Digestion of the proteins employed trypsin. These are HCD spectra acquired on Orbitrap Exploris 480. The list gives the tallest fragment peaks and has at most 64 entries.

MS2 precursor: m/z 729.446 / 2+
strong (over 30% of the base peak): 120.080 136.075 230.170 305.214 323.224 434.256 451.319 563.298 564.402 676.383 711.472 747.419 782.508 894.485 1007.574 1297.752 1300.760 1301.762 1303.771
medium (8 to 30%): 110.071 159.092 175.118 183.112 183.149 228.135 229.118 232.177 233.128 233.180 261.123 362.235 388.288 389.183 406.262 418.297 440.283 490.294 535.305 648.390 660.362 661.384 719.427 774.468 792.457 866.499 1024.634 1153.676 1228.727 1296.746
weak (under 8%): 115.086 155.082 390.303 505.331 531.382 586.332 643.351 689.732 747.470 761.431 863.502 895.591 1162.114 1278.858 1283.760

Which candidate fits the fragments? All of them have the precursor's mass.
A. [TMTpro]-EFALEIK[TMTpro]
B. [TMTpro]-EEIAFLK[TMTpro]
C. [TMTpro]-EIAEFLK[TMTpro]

B, namely [TMTpro]-EEIAFLK[TMTpro]. Ion types: b and y; matched: 6 for A, 12 for B and 8 for C.

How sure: 99%
Peak annotations: y1 = 451.319 | y2 = 564.402 | y3 = 711.472 | y4 = 782.508 | y5 = 895.591 | y6 = 1024.634 | b1 = 434.256 | b2 = 563.298 | b3 = 676.383 | b4 = 747.419 | b5 = 894.485 | b6 = 1007.574 | a1 = 406.262 | a2 = 535.305 | a3 = 648.390 | a4 = 719.427 | imm(F) = 120.080 | whole tag = 305.214